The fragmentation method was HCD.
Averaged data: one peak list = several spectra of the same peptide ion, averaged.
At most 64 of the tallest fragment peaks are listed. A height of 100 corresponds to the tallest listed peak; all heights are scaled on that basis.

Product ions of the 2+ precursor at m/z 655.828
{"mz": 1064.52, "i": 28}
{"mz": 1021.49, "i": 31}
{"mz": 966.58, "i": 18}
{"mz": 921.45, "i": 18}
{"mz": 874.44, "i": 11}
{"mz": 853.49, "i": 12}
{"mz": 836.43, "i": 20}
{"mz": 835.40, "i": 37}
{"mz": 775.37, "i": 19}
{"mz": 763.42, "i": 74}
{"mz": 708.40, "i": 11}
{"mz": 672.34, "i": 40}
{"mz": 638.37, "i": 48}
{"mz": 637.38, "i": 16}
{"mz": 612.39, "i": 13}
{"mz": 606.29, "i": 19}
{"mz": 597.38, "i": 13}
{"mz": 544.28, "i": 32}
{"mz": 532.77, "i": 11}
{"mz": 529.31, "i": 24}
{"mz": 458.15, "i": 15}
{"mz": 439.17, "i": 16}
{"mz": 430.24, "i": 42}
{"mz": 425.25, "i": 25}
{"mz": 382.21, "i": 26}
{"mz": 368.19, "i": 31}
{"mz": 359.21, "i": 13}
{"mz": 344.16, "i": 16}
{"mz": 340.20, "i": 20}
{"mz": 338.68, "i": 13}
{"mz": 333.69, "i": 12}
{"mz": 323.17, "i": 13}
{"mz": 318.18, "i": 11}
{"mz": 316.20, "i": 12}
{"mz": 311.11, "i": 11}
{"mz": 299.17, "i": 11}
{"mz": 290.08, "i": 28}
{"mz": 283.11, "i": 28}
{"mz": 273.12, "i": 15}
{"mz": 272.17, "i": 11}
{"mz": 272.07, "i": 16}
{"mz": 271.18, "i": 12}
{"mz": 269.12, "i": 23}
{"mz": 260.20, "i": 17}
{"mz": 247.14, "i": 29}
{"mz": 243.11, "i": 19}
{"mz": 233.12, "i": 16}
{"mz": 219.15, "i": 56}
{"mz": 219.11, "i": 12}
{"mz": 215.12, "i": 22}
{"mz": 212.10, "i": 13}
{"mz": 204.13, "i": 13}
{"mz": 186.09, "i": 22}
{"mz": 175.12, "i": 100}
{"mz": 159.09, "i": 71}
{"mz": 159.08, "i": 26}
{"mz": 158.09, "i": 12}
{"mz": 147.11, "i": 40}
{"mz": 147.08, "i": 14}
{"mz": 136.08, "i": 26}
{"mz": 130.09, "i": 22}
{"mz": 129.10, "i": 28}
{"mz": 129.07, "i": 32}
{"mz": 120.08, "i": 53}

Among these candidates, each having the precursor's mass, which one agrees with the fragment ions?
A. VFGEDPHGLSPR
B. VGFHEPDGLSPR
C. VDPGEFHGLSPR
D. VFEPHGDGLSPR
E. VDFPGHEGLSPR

Answer: A
The matched b and y ions number 11 for A, 5 for B, 6 for C, 8 for D and 5 for E.

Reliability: confident, 99%
Peak annotations:
y1	175.12
y7	763.42
a2	219.15
immonium F	120.08
b10-18	1021.49
b2	247.14
y10	1064.52
y7(2+)	382.21
y5	529.31
y11(2+)	606.29
y3	359.21
y6(2+)	333.69
y1-17	158.09
y2	272.17
y10(2+)	532.77